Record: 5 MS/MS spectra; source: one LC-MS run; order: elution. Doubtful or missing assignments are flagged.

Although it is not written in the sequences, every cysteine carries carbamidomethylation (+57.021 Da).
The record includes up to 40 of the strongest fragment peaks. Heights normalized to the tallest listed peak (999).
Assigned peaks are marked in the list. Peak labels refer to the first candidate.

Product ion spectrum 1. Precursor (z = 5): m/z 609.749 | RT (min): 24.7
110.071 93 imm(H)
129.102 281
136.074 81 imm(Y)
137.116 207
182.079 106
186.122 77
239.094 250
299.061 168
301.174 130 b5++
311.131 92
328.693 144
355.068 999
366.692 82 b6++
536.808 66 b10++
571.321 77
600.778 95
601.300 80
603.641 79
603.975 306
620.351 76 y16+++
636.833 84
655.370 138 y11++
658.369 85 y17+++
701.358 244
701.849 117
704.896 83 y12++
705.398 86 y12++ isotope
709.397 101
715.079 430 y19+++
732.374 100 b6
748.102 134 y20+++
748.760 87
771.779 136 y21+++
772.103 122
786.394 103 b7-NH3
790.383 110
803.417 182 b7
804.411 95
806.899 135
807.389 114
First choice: ALRYPMAVGLNKGHKVTKNVSKPRHSR
Conf.: toss-up, 60%
Lower-ranked matches: something unlisted (toss-up, 40%)

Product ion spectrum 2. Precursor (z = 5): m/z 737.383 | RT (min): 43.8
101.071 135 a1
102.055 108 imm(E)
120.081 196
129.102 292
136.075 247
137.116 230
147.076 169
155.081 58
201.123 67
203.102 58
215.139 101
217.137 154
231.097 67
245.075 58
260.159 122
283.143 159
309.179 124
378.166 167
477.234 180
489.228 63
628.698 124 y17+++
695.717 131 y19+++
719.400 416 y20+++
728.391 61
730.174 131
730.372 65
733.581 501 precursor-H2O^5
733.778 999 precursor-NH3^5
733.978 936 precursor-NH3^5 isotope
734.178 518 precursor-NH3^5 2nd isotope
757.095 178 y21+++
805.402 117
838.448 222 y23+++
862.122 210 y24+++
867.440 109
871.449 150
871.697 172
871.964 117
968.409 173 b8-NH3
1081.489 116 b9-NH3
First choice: QAQQERDELADEIANSSGKGALALEEKRRLEAR at M+1
Conf.: toss-up, 60%
Lower-ranked matches: something unlisted (toss-up, 40%)

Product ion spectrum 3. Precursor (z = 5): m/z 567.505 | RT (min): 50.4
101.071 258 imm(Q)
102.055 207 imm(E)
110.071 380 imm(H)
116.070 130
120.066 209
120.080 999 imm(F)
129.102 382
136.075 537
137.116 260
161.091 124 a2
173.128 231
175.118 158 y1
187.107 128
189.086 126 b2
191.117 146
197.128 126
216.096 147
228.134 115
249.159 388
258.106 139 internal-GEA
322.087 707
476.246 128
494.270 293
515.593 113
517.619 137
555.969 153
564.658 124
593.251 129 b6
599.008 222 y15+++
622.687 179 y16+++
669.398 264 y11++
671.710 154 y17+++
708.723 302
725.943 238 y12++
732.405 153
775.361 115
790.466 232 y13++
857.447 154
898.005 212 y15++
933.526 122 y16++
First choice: STGEAFVQFASQEIAEKALKKHKER at M+1
Conf.: very likely, 90%
Backbone bonds with an ion: 9 of 24

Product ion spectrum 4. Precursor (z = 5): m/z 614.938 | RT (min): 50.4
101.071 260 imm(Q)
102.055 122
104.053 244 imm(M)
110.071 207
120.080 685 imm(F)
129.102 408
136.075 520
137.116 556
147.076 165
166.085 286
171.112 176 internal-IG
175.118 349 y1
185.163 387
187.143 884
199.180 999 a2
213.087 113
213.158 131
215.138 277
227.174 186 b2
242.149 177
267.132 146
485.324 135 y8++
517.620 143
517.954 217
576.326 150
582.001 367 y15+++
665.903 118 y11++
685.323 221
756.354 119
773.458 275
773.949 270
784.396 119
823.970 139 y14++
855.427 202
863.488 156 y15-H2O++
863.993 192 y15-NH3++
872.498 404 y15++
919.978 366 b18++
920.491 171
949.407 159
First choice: LIGDAAKNQVAMNPTNTVFDAKRLIGRR at M+1
Conf.: toss-up, 50%
Lower-ranked matches: LIGDAAKN[Deamidated]QVAMNPTNTVFDAKRLIGRR (long shot, 15%); LIGDAAKNQVAMN[Deamidated]PTNTVFDAKRLIGRR (long shot, 15%); LIGDAAKNQ[Deamidated]VAMNPTNTVFDAKRLIGRR (long shot, 10%)
Species: Homo sapiens

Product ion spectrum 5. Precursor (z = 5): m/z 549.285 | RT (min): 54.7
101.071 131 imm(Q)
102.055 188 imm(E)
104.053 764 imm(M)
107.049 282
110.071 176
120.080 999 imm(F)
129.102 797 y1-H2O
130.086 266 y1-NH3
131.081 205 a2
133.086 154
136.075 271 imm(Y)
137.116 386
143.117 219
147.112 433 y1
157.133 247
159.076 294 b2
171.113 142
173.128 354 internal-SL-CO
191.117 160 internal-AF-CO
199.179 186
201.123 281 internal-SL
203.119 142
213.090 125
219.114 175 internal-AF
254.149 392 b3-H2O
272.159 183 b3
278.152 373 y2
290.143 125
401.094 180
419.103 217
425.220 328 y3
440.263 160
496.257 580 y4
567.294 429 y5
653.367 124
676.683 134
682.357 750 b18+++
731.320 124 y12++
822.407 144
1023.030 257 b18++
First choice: ASLIQKAKLAEQAERYEDMAAFMK
Conf.: very likely, 90%
Backbone bonds with an ion: 9 of 23
Species: Homo sapiens

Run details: Sample species: Homo sapiens. Recorded for this sample: material: cell lysate; method: SILAC, Q Exactive; silac pair: MCF-10A vs MCF-7. Peptides were produced with trypsin as the protease. Frag. method: HCD.